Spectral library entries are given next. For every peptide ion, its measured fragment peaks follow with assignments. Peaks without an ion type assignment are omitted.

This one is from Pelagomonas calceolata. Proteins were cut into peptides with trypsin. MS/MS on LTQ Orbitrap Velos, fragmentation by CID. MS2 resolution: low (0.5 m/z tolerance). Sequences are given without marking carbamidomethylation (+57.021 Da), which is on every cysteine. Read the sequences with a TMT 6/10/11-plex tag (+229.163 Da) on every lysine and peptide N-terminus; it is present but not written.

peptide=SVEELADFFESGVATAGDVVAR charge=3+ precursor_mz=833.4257
345.18[138][y3]  444.26[130][y4]  545.45[45][b3]  559.34[195][y5]  560.82[179][b8(2+)]  616.41[1000][y6]
617.36[262][y6 M+1]  674.36[67][b4]  675.52[30][b4 M+1]  687.50[391][y7]  688.59[146][y7 M+1]  690.08[49][y14(2+)]
698.94[249][b10(2+)]  742.62[136][b11(2+)]  762.16[735][b12-18(2+)]  771.28[188][b12(2+)]  787.47[106][b5]  788.54[458][y8]
789.50[188][y8 M+1]  858.57[123][b6]  859.54[492][y9]  860.54[165][y9 M+1]  897.50[184][b15-18(2+)]  906.44[81][b15(2+)]
958.64[84][y10]  959.78[30][y10 M+1]  970.85[163][b17(2+)]  973.59[200][b7]  974.60[76][b7 M+1]  1015.70[89][y11]
1077.61[140][b19(2+)]  1120.65[321][b8]  1121.64[150][b8 M+1]  1267.68[157][b9]  1268.78[76][b9 M+1]  1396.78[94][b10]
1397.84[43][b10 M+1]  1639.92[48][b13]
Match confidence: confident, 99%

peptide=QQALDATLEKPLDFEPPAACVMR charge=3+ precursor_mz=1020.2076
330.25[24][a1]  358.37[41][b1]  486.36[99][b2]  557.38[81][b3]  558.48[35][b3 M+1]  636.37[31][y5]
670.51[91][b4]  779.02[466][b10(2+)]  785.47[386][b5]  786.46[142][b5 M+1]  827.47[25][b11(2+)]  856.56[71][b6]
884.31[151][b12(2+)]  901.48[693][y8]  902.46[281][y8 M+1]  930.65[227][y14(2+)]  941.86[1000][b13(2+)]  957.51[60][b7]
958.50[38][b7 M+1]  1030.53[26][y9]  1070.67[69][b8]  1071.58[43][b8 M+1]  1079.43[112][b15(2+)]  1177.54[512][y10]
1178.55[324][y10 M+1]  1195.38[85][y19(2+)]  1199.71[175][b9]  1200.67[81][b9 M+1]  1251.77[54][y20(2+)]  1292.58[44][y11]
1351.30[26][y22(2+)]  1442.99[92][b22(2+)]  1484.74[32][y13-18]  1502.74[285][y13]  1503.75[237][y13 M+1]  1556.87[43][b10]
Match confidence: confident, 99%

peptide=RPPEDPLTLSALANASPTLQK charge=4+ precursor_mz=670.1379
376.32[331][y1]  408.31[752][y5(2+)]  412.94[527][b5(2+)]  504.36[765][y2]  505.38[130][y2 M+1]  704.16[762][b11(2+)]
718.55[84][y4]  760.76[428][b12(2+)]  796.45[495][b13(2+) or a5]  815.59[1000][y5]  816.58[403][y5 M+1]  853.40[402][b14(2+)]
902.63[287][y6]  903.65[131][y6 M+1]  921.55[110][b6]  922.71[70][b6 M+1]
Match confidence: confident, 99%

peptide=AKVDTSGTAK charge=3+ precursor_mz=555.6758
329.71[51][b2(2+)]  376.28[53][y1]  379.24[35][b3(2+)]  436.80[1000][b4(2+)]  447.25[48][y2]  448.38[14][y2 M+1]
487.23[53][b5(2+)]  605.42[65][y4]  606.40[14][y4 M+1]  610.10[46][b8(2+)]  636.33[22][b9-18(2+)]  683.18[40][y9(2+)]
692.44[49][y5]  693.62[14][y5 M+1]  775.47[22][y6-18]  793.46[274][y6]  794.40[90][y6 M+1]  908.50[26][y7]
Match confidence: confident, 99%

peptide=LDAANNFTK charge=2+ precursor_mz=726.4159
315.30[111][a1]  343.26[182][b1]  376.27[231][y1]  377.22[31][y1 M+1]  458.32[1000][b2]  459.33[195][b2 M+1]
477.36[216][y2]  478.34[25][y2 M+1]  501.40[31][a3]  529.37[234][b3]  530.38[50][b3 M+1]  600.44[197][b4]
601.45[53][b4 M+1]  624.49[168][y3]  625.54[57][y3 M+1]  686.47[86][a5]  738.51[120][y4]  739.53[42][y4 M+1]
800.54[37][a6]  828.53[144][b6]  829.52[72][b6 M+1]  835.55[59][y5-17]  836.53[27][y5-17 M+1]  852.56[235][y5]
853.60[96][y5 M+1]  906.64[36][y6-17]  923.61[175][y6]  924.64[87][y6 M+1]  947.62[47][a7]  975.63[112][b7]
977.58[98][y7-17]  978.67[39][y7-17 M+1]  994.67[572][y7]  995.65[239][y7 M+1]  1076.63[83][b8]  1077.70[45][b8 M+1]
1092.70[46][y8-17]  1109.72[249][y8]  1110.69[119][y8 M+1]
Match confidence: confident, 99%